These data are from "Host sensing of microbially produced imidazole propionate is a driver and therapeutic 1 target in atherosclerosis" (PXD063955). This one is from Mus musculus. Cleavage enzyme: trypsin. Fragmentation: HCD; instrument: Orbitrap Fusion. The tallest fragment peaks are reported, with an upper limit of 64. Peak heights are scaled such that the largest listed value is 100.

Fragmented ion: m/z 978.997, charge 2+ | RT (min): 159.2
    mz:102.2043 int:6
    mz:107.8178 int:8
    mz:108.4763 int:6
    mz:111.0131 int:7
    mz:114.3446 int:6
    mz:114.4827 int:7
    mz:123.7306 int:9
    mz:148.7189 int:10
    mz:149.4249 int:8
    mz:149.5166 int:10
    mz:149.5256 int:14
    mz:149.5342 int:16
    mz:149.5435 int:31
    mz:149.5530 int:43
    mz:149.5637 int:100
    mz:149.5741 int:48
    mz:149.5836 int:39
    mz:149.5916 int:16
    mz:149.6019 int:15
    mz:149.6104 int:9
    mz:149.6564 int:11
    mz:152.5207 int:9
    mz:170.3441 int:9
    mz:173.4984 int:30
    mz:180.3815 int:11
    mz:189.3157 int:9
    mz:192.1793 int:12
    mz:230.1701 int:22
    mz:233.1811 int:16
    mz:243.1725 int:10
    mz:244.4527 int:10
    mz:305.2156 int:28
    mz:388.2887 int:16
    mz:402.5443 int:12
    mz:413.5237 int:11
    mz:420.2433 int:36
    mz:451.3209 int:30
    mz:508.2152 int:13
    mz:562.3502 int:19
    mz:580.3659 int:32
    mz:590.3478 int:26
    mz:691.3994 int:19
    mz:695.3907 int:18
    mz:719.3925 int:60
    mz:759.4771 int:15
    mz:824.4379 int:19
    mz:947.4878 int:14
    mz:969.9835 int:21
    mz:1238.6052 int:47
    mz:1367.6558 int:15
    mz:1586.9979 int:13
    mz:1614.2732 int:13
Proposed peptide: [+304.2071]-DGIEPMWEDEK[+304.2071], probability 99%
PTMs: a TMTpro tag on the N-terminus and a TMTpro tag on K11 | Chemical formula: C74[13C]14H135N15[15N]4O28S | Theoretical neutral mass: 1955.9796 Da | Intensity explained: 37% | Backbone bonds with an ion: 8 of 10 | Taxon: Mus musculus | Residues whose order the peaks leave open: G2-I3, P5-M6
Fragment assignments:
    mz:102.2043 int:6 [unknown]
    mz:107.8178 int:8 [unknown]
    mz:108.4763 int:6 [unknown]
    mz:111.0131 int:7 [unknown]
    mz:114.3446 int:6 [unknown]
    mz:114.4827 int:7 [unknown]
    mz:123.7306 int:9 [unknown]
    mz:148.7189 int:10 [unknown]
    mz:149.4249 int:8 [unknown]
    mz:149.5166 int:10 [unknown]
    mz:149.5256 int:14 [unknown]
    mz:149.5342 int:16 [unknown]
    mz:149.5435 int:31 [unknown]
    mz:149.5530 int:43 [unknown]
    mz:149.5637 int:100 [unknown]
    mz:149.5741 int:48 [unknown]
    mz:149.5836 int:39 [unknown]
    mz:149.5916 int:16 [unknown]
    mz:149.6019 int:15 [unknown]
    mz:149.6104 int:9 [unknown]
    mz:149.6564 int:11 [unknown]
    mz:152.5207 int:9 [unknown]
    mz:170.3441 int:9 [unknown]
    mz:173.4984 int:30 [unknown]
    mz:180.3815 int:11 [unknown]
    mz:189.3157 int:9 [unknown]
    mz:192.1793 int:12 [unknown]
    mz:230.1701 int:22 [unknown]
    mz:233.1811 int:16 [unknown]
    mz:243.1725 int:10 [unknown]
    mz:244.4527 int:10 [unknown]
    mz:305.2156 int:28 [cleaved tag]
    mz:388.2887 int:16 [unknown]
    mz:402.5443 int:12 [unknown]
    mz:413.5237 int:11 [unknown]
    mz:420.2433 int:36 [b1]
    mz:451.3209 int:30 [y1]
    mz:508.2152 int:13 [unknown]
    mz:562.3502 int:19 [a3]
    mz:580.3659 int:32 [y2]
    mz:590.3478 int:26 [b3]
    mz:691.3994 int:19 [a4]
    mz:695.3907 int:18 [y3]
    mz:719.3925 int:60 [b4]
    mz:759.4771 int:15 [unknown]
    mz:824.4379 int:19 [y4]
    mz:947.4878 int:14 [b6]
    mz:969.9835 int:21 [parent-H2O^2+]
    mz:1238.6052 int:47 [y7]
    mz:1367.6558 int:15 [y8]
    mz:1586.9979 int:13 [unknown]
    mz:1614.2732 int:13 [unknown]